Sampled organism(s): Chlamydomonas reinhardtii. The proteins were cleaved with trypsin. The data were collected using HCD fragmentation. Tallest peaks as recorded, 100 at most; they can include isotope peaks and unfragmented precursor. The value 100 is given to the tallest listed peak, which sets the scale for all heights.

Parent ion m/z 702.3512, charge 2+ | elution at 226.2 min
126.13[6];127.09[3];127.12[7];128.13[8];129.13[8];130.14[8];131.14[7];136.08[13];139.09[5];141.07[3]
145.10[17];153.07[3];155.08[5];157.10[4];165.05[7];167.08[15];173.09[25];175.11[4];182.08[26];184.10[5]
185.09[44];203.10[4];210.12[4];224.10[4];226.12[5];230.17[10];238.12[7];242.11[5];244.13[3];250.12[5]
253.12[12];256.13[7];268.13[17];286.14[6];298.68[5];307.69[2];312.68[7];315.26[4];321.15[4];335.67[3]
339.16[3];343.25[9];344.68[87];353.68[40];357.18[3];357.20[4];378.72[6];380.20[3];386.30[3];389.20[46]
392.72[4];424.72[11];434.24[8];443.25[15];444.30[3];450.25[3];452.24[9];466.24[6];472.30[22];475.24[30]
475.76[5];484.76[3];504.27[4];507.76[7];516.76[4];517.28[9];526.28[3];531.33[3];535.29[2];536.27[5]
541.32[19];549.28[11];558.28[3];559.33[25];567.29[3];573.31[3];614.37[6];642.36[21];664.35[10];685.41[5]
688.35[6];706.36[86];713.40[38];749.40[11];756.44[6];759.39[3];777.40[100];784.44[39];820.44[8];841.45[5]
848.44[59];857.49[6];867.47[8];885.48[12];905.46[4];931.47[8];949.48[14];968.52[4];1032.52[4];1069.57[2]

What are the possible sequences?
(tmt)-LESM(ox)AATTTAY (prob. 99%)

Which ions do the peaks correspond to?
y1 = 182.08, y2 = 253.12, b1 = 343.25, b2 = 472.30, b3 = 559.33, b4 = 706.36, b5 = 777.40, b6 = 848.44, b7 = 949.48, b3-H2O = 541.32, b4-CH4SO = 642.36, b4-H2O = 688.35, b5-CH4SO = 713.40, b5-H2O = 759.39, b6-CH4SO = 784.44, b7-CH4SO = 885.48, b7-H2O = 931.47, b8-H2O = 1032.52, a1 = 315.26, a2 = 444.30, a3 = 531.33, a5 = 749.40, a6 = 820.44, int AAT-H2O = 226.12, int AAT = 244.13, Y immonium = 136.08, whole tag = 230.17, reporter = 126.13, reporter = 127.12, reporter = 128.13, reporter = 129.13, reporter = 130.14, reporter = 131.14